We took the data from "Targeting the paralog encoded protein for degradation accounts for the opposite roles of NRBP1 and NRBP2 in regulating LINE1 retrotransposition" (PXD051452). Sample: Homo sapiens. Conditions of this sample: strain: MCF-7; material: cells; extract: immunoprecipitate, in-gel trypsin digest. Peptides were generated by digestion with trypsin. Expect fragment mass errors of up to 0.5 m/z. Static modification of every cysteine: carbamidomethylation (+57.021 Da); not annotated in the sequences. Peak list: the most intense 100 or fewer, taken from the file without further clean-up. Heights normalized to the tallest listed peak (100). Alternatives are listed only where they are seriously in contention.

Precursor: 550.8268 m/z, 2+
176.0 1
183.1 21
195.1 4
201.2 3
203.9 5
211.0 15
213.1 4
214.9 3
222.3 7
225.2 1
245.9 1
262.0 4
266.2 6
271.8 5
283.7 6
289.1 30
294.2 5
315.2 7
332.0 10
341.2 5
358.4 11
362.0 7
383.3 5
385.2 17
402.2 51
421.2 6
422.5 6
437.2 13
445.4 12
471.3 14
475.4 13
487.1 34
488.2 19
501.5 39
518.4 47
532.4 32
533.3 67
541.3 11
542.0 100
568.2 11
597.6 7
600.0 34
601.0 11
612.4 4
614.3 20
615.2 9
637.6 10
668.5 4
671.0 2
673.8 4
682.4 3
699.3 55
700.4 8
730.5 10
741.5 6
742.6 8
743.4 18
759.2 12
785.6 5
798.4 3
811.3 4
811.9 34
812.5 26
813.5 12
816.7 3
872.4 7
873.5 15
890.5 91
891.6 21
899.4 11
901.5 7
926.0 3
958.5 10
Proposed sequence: (+26.02)-AIFEIVLNR (confidence 0.85); or something else (confidence 0.15)
Mods: an acetaldehyde adduct on the N-terminus
Calculated mass: 1099.6390 Da
Precursor mass error: +0.1 ppm
Matched intensity: 51%
From protein: U5 small nuclear ribonucleoprotein 200 kDa helicase (SNRNP200, O75643)
Protein's organism: Homo sapiens
Neutral mass: 1099.639 Da
Peak identities:
a2 183.1
b2 211.0
y2 289.1
y3-17 385.2
y3 402.2
b4 487.1
y4 501.5
p-18(2+) 542.0
y5 614.3
y5 isotope 615.2
b6 699.3
b6 isotope 700.4
y6 743.4
b7 812.5
b7 isotope 813.5
y7-18 872.4
y7 890.5
y7 isotope 891.6